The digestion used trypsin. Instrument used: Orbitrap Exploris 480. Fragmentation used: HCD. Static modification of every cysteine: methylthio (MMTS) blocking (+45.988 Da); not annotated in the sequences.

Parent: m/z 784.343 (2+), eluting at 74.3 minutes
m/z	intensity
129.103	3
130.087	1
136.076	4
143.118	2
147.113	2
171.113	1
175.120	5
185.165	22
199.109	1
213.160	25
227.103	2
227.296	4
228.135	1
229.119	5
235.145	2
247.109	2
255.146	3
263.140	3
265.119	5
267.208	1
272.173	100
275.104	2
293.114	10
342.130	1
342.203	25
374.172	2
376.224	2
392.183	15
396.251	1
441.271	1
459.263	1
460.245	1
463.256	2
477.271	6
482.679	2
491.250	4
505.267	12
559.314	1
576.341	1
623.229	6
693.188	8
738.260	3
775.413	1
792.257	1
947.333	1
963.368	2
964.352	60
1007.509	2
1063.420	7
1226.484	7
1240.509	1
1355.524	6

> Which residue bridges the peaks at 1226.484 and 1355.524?
It works out to 129.040, which fits glutamate (E) (residue mass 129.043).

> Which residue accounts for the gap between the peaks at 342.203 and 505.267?
The spacing comes out at 163.064. That corresponds to tyrosine (Y), residue mass 163.063.

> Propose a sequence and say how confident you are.
IVEYVPEN[+0.9840]SCDPR
Conf.: secure

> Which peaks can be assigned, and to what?
immonium Y	136.076
y1	175.120
a2	185.165
int(PE-CO)	199.109
b2	213.160
int(PE)	227.103
int(VE)	229.119
int(YV-CO)	235.145
y2-NH3	255.146
int(YV)	263.140
int(EY-CO)	265.119
y2	272.173
int(EY-H2O)	275.104
int(EY)	293.114
int(PEN[+0.9840])	342.130
b3	342.203
int(VEY-H2O)	374.172
int(VEY)	392.183
a4	477.271
y8^2+	482.679
int(VEYV)	491.250
b4	505.267
y5	623.229
int(PEN[+0.9840]SCD)	693.188
y6	738.260
y8-NH3	947.333
y8	964.352
y9	1063.420
y10	1226.484
y11	1355.524

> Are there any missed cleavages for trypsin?
None.

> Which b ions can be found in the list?
b2, b3 and b4.

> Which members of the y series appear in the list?
y1, y2, y5, y6, y8, y9, y10 and y11.

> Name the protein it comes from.
Acetyl-CoA carboxylase 1 (ACC1, Q38970), residues 1839 to 1851; number of other genes with the same peptide: 3.